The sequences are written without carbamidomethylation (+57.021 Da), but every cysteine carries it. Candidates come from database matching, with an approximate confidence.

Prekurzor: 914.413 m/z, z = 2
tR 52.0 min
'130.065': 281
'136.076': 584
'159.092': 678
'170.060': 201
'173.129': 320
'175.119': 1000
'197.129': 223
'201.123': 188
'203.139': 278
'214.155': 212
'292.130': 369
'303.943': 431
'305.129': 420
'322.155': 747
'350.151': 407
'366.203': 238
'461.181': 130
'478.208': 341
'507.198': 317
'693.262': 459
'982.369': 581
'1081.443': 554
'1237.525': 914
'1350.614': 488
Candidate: WYQIGVVSW[Oxidation]GEGCDR, moderate, 75%
Precursor neutral mass: 1826.811 Da
Annotated peaks:
175.119  y1
507.198  y4
693.262  y6
982.369  y8
1081.443  y9
1237.525  y11
1350.614  y12
350.151  b2
478.208  b3
461.181  b3-NH3
322.155  a2
292.130  internal YQ
136.076  imm. Y
159.092  imm. W

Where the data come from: Organism of origin: Equus caballus. Recorded for this sample: material: synovial fluid; health: osteochondrosis; extract: ProteoMiner low-abundance protein enrichment, on-bead tryptic digest. enzyme=trypsin. Mass spectrometer: Q Exactive.